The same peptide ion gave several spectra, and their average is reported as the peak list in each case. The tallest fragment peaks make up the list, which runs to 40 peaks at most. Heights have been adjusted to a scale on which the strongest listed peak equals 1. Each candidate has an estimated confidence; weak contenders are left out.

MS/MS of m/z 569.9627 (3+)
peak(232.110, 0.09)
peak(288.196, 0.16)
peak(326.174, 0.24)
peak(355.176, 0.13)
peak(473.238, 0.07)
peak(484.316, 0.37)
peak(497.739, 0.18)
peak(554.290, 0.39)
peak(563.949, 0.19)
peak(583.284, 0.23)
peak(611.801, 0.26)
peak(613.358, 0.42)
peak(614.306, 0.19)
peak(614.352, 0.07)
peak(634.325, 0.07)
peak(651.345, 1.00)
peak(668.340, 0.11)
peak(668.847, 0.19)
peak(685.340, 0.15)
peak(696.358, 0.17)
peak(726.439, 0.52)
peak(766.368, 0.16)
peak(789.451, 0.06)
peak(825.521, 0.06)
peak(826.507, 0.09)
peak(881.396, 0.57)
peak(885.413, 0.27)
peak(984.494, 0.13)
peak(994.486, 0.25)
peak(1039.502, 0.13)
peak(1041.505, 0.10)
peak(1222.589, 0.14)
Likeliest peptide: QMLIDLLDDPHEIR
Match probability: 99%
Modified residues: none
Elemental formula: C74H122N20O24S
Explained intensity: 63%
Bond coverage: 8 of 13
Fragment assignments:
peak(232.110, 0.09) "a(2)"
peak(288.196, 0.16) "y(2)"
peak(326.174, 0.24) "y(5)++"
peak(355.176, 0.13) "b(3)-H2O"
peak(473.238, 0.07) "int. MLID"
peak(484.316, 0.37) "unassigned"
peak(497.739, 0.18) "y(8)++"
peak(554.290, 0.39) "y(4)"
peak(563.949, 0.19) "precursor-H2O+++"
peak(583.284, 0.23) "b(5)-H2O"
peak(611.801, 0.26) "y(10)++"
peak(613.358, 0.42) "unassigned"
peak(614.306, 0.19) "unassigned"
peak(614.352, 0.07) "unassigned"
peak(634.325, 0.07) "y(5)-NH3"
peak(651.345, 1.00) "y(5)"
peak(668.340, 0.11) "y(11)++"
peak(668.847, 0.19) "unassigned"
peak(685.340, 0.15) "unassigned"
peak(696.358, 0.17) "b(6)-H2O"
peak(726.439, 0.52) "unassigned"
peak(766.368, 0.16) "y(6)"
peak(789.451, 0.06) "unassigned"
peak(825.521, 0.06) "unassigned"
peak(826.507, 0.09) "unassigned"
peak(881.396, 0.57) "y(7)"
peak(885.413, 0.27) "unassigned"
peak(984.494, 0.13) "unassigned"
peak(994.486, 0.25) "y(8)"
peak(1039.502, 0.13) "b(9)-H2O"
peak(1041.505, 0.10) "unassigned"
peak(1222.589, 0.14) "y(10)"

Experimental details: Source organism: Zea mays. Fragmentation mode: CID.